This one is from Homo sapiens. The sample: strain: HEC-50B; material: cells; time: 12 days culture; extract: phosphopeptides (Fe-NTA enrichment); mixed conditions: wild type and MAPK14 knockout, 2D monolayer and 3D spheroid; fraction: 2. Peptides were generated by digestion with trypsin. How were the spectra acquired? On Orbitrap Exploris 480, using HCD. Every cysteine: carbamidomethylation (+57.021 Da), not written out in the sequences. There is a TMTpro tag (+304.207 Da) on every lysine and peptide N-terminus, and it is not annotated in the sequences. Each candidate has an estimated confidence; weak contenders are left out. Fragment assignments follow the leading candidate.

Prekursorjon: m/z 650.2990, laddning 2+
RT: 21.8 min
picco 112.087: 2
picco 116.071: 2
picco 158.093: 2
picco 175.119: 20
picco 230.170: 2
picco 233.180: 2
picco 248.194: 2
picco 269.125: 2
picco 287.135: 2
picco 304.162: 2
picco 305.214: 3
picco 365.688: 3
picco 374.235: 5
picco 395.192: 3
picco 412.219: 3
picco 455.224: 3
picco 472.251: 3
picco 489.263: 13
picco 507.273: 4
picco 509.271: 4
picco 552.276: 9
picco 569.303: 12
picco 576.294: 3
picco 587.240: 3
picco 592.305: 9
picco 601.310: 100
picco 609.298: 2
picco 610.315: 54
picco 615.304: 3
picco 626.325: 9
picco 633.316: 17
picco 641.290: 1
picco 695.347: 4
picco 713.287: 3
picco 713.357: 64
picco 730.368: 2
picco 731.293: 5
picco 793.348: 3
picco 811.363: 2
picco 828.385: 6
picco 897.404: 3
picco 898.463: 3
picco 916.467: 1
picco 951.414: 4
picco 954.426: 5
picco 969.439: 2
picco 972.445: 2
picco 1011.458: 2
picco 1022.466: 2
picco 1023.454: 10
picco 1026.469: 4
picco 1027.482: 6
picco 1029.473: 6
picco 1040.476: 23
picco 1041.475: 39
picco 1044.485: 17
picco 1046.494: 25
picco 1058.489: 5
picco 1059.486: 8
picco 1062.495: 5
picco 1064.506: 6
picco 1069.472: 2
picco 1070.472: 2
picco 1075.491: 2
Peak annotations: 175.119: y1 +R, 304.162: y2 +E, 472.251: y4 +PA, 569.303: y5 +P, 626.325: y6 +G, 713.357: y7 +S, 828.385: y8 +D, 587.240: b2 +S[Phospho]D, 731.293: b4 +SG, 158.093: y1-NH3, 287.135: y2-NH3, 455.224: y4-NH3, 552.276: y5-NH3, 609.298: y6-NH3, 695.347: y7-H2O, 811.363: y8-NH3, 489.263: b2-H3PO4, 576.294: b3-H3PO4, 633.316: b4-H3PO4, 713.287: b4-H2O, 730.368: b5-H3PO4, 898.463: b7-H3PO4, 601.310: precursor-H3PO4^2, 641.290: precursor-H2O^2, 395.192: int. PPAE, 112.087: imm R-NH3, 305.214: whole tag
Top hit: S[Phospho]DSGPPAER
Est. probability: 0.99
Modified residues: phosphorylation on S1
Molecular formula: C44[13C]7H84N13[15N]2O22P
Precursor mass error: +0.5 ppm
Bonds covered: 7 of 8
Organism: Homo sapiens
Measured neutral mass: 1298.583 Da
Termini: one end was not made by the enzyme
Stretches of unproven order: P6-A7